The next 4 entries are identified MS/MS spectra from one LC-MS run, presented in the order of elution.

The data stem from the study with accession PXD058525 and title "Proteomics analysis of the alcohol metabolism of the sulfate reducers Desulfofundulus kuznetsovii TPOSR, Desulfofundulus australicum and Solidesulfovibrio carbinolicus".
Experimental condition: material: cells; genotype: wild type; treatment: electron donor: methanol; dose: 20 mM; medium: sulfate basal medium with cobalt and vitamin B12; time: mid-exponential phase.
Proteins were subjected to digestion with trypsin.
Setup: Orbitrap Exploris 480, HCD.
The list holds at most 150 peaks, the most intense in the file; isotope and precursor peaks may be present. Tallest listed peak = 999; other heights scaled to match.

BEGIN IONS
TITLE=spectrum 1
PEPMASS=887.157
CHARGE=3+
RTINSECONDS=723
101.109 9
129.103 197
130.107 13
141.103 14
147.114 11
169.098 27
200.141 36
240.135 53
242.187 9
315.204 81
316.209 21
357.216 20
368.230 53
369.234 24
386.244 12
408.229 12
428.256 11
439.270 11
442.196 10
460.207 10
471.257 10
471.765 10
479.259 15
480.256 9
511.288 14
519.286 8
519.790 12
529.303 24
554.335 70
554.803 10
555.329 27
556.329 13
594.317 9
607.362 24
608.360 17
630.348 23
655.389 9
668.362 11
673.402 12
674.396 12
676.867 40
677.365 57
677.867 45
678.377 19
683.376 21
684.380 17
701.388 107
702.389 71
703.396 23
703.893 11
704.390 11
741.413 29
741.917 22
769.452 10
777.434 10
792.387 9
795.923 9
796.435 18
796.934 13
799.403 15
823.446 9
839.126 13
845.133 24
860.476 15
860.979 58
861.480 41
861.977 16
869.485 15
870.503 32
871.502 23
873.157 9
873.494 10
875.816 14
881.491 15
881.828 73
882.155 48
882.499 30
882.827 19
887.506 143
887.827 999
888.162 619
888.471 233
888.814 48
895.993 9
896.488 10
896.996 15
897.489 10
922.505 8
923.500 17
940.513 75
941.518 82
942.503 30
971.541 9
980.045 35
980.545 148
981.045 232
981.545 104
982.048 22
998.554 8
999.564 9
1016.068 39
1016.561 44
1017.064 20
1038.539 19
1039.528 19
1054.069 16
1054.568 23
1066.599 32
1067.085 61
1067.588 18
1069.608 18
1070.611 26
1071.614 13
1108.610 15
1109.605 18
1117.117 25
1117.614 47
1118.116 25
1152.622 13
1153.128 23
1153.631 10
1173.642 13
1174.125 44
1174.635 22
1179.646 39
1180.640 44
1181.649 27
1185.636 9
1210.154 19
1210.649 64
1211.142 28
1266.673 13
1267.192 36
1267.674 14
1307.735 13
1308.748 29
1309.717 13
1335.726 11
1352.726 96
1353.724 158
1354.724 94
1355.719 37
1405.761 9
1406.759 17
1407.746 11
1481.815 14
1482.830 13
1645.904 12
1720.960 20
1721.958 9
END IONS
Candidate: KLDATTAPAAPAAKPADAQTSKPAAPAK
Confidence: confident, 99%
Fragment assignments: {"101.109": "a1", "129.103": "y1-H2O", "130.107": "y1-H2O 13C", "147.114": "y1", "200.141": "y2-H2O", "240.135": "internal APA", "242.187": "b2", "315.204": "y3", "316.209": "y3 13C", "357.216": "b3", "368.230": "y4-H2O", "369.234": "y4-H2O 13C", "386.244": "y4", "408.229": "internal PAAPA", "428.256": "b4", "511.288": "b5-H2O", "519.286": "b11++", "529.303": "b5", "554.335": "y6", "554.803": "b12++", "630.348": "b6", "668.362": "y14-NH3++", "676.867": "y14++", "677.365": "y14++ 13C", "677.867": "y14++ 13C2", "683.376": "b7-H2O", "684.380": "b7-H2O 13C", "701.388": "b7", "702.389": "b7 13C", "703.396": "b7 13C2", "769.452": "y8", "795.923": "b17++", "860.476": "y18++", "869.485": "b9", "870.503": "y9", "871.502": "y9 13C", "881.491": "prec-NH3+++", "895.993": "y19++", "896.488": "y19++ 13C", "896.996": "y19++ 13C2", "922.505": "b10-H2O", "923.500": "b10-NH3", "940.513": "b10", "941.518": "b10 13C", "971.541": "y21-NH3++", "980.045": "y21++", "980.545": "y10-H2O", "981.545": "y10-H2O 13C", "998.554": "y10", "999.564": "y10 13C", "1069.608": "y11", "1108.610": "b12", "1109.605": "b12 13C", "1179.646": "b13", "1180.640": "b13 13C", "1181.649": "b13 13C2", "1307.735": "b14", "1352.726": "y14", "1353.724": "y14 13C", "1354.724": "y14 13C2", "1355.719": "y14 13C3"}

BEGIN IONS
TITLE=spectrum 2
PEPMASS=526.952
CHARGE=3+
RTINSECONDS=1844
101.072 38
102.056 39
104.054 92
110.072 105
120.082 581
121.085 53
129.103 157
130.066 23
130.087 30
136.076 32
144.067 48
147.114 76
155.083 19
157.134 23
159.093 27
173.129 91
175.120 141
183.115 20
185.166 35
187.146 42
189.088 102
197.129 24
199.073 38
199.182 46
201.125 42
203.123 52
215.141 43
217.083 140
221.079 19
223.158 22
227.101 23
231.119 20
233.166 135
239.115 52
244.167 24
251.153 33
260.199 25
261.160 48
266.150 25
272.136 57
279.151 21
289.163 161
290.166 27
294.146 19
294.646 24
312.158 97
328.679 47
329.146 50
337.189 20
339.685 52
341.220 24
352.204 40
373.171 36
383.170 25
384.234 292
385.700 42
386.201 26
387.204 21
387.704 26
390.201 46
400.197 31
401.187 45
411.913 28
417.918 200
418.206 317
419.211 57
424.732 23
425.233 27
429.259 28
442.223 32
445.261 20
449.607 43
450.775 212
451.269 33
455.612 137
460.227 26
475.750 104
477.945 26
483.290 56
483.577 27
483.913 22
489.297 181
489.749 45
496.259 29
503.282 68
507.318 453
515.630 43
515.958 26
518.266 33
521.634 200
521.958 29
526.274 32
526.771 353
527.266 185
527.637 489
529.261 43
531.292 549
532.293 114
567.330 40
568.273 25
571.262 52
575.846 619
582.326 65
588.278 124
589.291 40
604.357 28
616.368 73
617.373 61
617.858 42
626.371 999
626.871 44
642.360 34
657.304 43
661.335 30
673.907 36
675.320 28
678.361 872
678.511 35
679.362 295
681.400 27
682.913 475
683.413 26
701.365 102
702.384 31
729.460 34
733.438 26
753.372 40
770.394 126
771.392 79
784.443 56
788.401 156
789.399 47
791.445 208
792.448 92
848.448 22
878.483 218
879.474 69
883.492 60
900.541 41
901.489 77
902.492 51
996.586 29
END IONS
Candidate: MKAEQISIFLENR
Confidence: confident, 99%
Fragment assignments: {"101.072": "Q immonium", "102.056": "E immonium", "104.054": "M immonium", "120.082": "F immonium", "121.085": "F immonium 13C", "175.120": "y1", "266.150": "y4++", "272.136": "y2-NH3", "289.163": "y2", "290.166": "y2 13C", "294.646": "b5++", "329.146": "internal AEQ", "339.685": "y5++", "385.700": "b7-H2O++", "386.201": "b7-H2O++ 13C", "390.201": "internal FLE", "400.197": "y3-H2O", "418.206": "y3", "419.211": "y3 13C", "460.227": "b4", "531.292": "y4", "532.293": "y4 13C", "571.262": "b5-NH3", "588.278": "b5", "661.335": "y5-NH3", "678.361": "y5", "679.362": "y5 13C", "701.365": "b6", "770.394": "b7-H2O", "771.392": "b7-H2O 13C", "788.401": "b7", "789.399": "b7 13C", "791.445": "y6", "792.448": "y6 13C", "878.483": "y7", "901.489": "b8", "902.492": "b8 13C"}

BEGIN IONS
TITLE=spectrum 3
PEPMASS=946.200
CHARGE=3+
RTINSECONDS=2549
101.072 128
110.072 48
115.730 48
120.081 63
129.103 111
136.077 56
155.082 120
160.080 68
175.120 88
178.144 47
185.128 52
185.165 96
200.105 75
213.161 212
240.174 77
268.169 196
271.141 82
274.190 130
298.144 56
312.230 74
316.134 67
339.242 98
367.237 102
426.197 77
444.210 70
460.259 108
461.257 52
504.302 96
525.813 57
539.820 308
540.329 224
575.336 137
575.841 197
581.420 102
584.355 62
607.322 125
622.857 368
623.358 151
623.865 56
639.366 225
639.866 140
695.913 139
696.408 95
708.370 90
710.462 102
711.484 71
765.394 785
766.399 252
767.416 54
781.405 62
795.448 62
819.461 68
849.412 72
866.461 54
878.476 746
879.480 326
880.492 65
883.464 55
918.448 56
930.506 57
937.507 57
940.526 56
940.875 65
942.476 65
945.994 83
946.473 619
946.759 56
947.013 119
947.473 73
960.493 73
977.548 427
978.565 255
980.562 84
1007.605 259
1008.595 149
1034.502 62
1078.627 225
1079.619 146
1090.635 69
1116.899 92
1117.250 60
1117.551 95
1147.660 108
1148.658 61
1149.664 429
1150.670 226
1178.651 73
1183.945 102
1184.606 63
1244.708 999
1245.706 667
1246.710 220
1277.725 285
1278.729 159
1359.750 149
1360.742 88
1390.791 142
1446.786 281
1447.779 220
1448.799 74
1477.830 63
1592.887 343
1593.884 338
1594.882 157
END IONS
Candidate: VLVLREPAEAAQLSDPGLVLGTFGEVR
Confidence: confident, 99%
Fragment assignments: {"101.072": "Q immonium", "120.081": "F immonium", "155.082": "internal PG", "175.120": "y1", "185.165": "a2", "200.105": "internal AQ", "213.161": "b2", "268.169": "internal PGL", "271.141": "internal AAQ", "274.190": "y2", "298.144": "internal EPA", "312.230": "b3", "367.237": "internal PGLV", "444.210": "internal QLSD", "460.259": "y4", "504.302": "b9++", "539.820": "b10++", "575.336": "b11++", "581.420": "b5", "607.322": "y5", "622.857": "y12++", "623.358": "y12++ 13C", "623.865": "y12++ 13C2", "639.366": "b12++", "639.866": "b12++ 13C", "695.913": "b13++", "708.370": "y6", "710.462": "b6", "765.394": "y7", "766.399": "y7 13C", "878.476": "y8", "879.480": "y8 13C", "930.506": "b18++", "940.526": "prec-NH3+++", "977.548": "y9", "1007.605": "b9", "1078.627": "b10", "1090.635": "y10", "1147.660": "y11", "1148.658": "y11 13C", "1149.664": "b11", "1150.670": "b11 13C", "1244.708": "y12", "1245.706": "y12 13C", "1246.710": "y12 13C2", "1277.725": "b12", "1278.729": "b12 13C", "1359.750": "y13", "1360.742": "y13 13C", "1390.791": "b13", "1446.786": "y14", "1447.779": "y14 13C", "1477.830": "b14", "1592.887": "b15", "1593.884": "b15 13C", "1594.882": "b15 13C2"}

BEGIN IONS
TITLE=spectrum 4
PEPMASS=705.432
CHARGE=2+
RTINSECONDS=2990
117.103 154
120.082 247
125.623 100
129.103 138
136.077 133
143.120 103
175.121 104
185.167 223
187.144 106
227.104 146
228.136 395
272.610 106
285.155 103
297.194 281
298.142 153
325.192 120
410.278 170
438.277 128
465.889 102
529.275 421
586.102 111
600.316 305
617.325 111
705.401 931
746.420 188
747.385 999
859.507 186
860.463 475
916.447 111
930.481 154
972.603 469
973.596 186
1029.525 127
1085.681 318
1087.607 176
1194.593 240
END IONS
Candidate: GPGLILLFPVIDR
Confidence: probable, 90%
Fragment assignments: {"120.082": "F immonium", "175.121": "y1", "297.194": "a4", "325.192": "b4", "410.278": "a5", "438.277": "b5", "746.420": "y6", "859.507": "y7", "972.603": "y8", "1085.681": "y9"}
Likely interfering peptide: VQPEAIEYVNLLFAPEAGR/3 at m/z 706.05, with b2 228.136, y5 529.275, y6 600.316, y7 747.385, y10 1087.607